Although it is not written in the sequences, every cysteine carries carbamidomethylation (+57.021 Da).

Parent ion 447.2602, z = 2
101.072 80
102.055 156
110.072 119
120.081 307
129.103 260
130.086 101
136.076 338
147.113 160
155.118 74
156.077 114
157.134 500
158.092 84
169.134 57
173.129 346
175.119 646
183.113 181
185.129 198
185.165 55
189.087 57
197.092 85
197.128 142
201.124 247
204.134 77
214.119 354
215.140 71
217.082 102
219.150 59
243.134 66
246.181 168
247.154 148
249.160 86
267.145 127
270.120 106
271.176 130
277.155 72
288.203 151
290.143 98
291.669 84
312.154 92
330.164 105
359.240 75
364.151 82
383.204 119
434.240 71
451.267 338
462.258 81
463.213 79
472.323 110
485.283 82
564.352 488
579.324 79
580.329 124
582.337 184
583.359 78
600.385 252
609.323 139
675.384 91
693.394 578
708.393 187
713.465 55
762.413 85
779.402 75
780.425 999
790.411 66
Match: LSELYLR
Match confidence: 0.99
Close rivals: none
Modified residues: none
Formula: C41H68N10O12
Matched intensity: 51%
Protein: Cilia- and flagella-associated protein 410 (CFAP410, O43822)
Observed mass: 892.506 Da
Order not fixed by the main ion series: none
Peak assignments:
101.072 80 ?
102.055 156 immonium E
110.072 119 ?
120.081 307 ?
129.103 260 ?
130.086 101 ?
136.076 338 immonium Y
147.113 160 ?
155.118 74 ?
156.077 114 ?
157.134 500 ?
158.092 84 y1-NH3
169.134 57 ?
173.129 346 a2
175.119 646 y1
183.113 181 b2-H2O
185.129 198 ?
185.165 55 ?
189.087 57 internal SE-CO
197.092 85 ?
197.128 142 ?
201.124 247 b2
204.134 77 ?
214.119 354 ?
215.140 71 internal EL-CO
217.082 102 internal SE
219.150 59 ?
243.134 66 internal EL
246.181 168 ?
247.154 148 ?
249.160 86 internal LY-CO
267.145 127 ?
270.120 106 ?
271.176 130 y2-NH3
277.155 72 internal LY
288.203 151 y2
290.143 98 ?
291.669 84 ?
312.154 92 b3-H2O
330.164 105 b3
359.240 75 ?
364.151 82 ?
383.204 119 ?
434.240 71 y3-NH3
451.267 338 y3
462.258 81 ?
463.213 79 ?
472.323 110 ?
485.283 82 ?
564.352 488 y4
579.324 79 ?
580.329 124 ?
582.337 184 ?
583.359 78 ?
600.385 252 ?
609.323 139 ?
675.384 91 y5-H2O
693.394 578 y5
708.393 187 ?
713.465 55 ?
762.413 85 y6-H2O
779.402 75 ?
780.425 999 y6
790.411 66 ?

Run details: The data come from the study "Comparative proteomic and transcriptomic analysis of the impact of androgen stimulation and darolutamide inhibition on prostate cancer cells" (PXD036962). The sample under study is from Homo sapiens. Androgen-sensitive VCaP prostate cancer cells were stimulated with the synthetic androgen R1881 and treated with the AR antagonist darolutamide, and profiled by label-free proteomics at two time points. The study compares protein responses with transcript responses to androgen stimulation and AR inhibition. Enzyme: trypsin. Instrument and fragmentation method: Q Exactive Plus, HCD.